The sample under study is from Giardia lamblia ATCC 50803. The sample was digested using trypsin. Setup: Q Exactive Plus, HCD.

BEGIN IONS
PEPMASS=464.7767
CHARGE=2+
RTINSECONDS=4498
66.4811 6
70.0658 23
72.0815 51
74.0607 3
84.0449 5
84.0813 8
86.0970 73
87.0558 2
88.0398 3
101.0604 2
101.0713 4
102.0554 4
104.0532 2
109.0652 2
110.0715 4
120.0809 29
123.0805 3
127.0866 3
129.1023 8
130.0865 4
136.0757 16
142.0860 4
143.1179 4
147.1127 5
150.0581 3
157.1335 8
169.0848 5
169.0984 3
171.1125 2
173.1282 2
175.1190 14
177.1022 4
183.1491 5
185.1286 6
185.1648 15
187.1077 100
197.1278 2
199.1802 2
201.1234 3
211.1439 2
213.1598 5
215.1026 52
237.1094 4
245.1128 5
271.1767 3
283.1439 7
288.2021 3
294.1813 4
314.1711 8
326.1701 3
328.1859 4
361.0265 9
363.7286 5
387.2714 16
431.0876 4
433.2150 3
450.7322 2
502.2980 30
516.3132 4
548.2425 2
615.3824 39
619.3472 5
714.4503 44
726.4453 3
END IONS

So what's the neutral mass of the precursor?
Mass (neutral) 927.539 Da, computed as (m/z − 1.00728) × 2.

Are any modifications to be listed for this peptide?
No.

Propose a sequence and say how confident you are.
{"DVVLDVLR": "very strong"}

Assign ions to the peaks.
y1 = 175.1190, y2 = 288.2021, y3 = 387.2714, y4 = 502.2980, y5 = 615.3824, y6 = 714.4503, b2 = 215.1026, b3 = 314.1711, y2-NH3 = 271.1767, a1 = 88.0398, a2 = 187.1077, internal VL-CO = 185.1648, internal VL = 213.1598, internal VLD = 328.1859, imm V = 72.0815, imm L/I = 86.0970

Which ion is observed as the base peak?
For m/z 187.1077, the assignment is a2: the first 2 residues (DV), charge 1+, minus CO.

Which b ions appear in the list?
b2 and b3.